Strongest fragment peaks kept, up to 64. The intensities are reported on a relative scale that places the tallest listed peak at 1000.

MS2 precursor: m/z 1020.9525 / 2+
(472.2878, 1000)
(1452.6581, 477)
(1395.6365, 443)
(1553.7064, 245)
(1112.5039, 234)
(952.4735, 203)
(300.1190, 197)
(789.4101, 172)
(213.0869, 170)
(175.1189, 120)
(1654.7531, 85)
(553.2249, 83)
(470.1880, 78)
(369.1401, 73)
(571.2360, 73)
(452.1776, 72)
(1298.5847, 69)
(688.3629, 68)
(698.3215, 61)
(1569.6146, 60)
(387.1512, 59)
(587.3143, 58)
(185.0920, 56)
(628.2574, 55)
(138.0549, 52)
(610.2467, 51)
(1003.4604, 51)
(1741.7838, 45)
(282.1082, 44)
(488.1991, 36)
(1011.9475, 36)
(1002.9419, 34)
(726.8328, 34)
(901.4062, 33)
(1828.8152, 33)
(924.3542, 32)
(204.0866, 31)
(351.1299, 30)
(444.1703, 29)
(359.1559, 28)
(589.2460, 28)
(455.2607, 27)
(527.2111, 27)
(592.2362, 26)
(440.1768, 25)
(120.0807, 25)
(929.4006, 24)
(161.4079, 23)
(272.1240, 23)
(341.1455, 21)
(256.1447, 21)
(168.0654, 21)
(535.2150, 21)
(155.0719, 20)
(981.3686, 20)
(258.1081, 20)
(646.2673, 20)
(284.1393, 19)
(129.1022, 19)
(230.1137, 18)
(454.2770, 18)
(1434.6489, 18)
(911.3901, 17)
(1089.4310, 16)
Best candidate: PDSSTTGPWC(cam)YTTDPTVR (prob. 99%)
Modified residues: carbamidomethylation on C10 | Monoisotopic mass: 2039.8895 Da | Precursor mass error: +0.5 ppm | Matched intensity: 86% | Taxon: Mus musculus | Specificity: one end was not made by the enzyme
Peak assignments: [(175.1189, "y1"), (185.0920, "a2"), (213.0869, "b2"), (256.1447, "internal PW-CO"), (272.1240, "a3"), (282.1082, "b3-H2O"), (284.1393, "internal PW"), (300.1190, "b3"), (359.1559, "a4"), (369.1401, "b4-H2O"), (387.1512, "b4"), (444.1703, "internal PWC(cam)"), (454.2770, "y4-H2O"), (455.2607, "y4-NH3"), (470.1880, "b5-H2O"), (472.2878, "y4"), (488.1991, "b5"), (571.2360, "b6-H2O"), (587.3143, "y5"), (589.2460, "b6"), (628.2574, "b7-H2O"), (646.2673, "b7"), (688.3629, "y6"), (698.3215, "y11++"), (726.8328, "y12++"), (789.4101, "y7"), (901.4062, "a9"), (911.3901, "b9-H2O"), (929.4006, "b9"), (952.4735, "y8"), (1011.9475, "p-H2O++"), (1089.4310, "b10"), (1112.5039, "y9"), (1298.5847, "y10"), (1395.6365, "y11"), (1434.6489, "y12-H2O"), (1452.6581, "y12"), (1553.7064, "y13"), (1569.6146, "b14"), (1654.7531, "y14"), (1741.7838, "y15"), (1828.8152, "y16")]

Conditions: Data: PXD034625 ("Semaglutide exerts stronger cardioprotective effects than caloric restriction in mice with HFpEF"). Sample source (organism): Mus musculus. Aged female mice were fed a high-fat diet with angiotensin II infusion to model HFpEF, then treated with semaglutide, vehicle or pair feeding, and compared with chow controls. Left ventricle and plasma proteomes were measured. Experimental condition: material: blood plasma. Proteolysis: trypsin. Peptides were fragmented with HCD.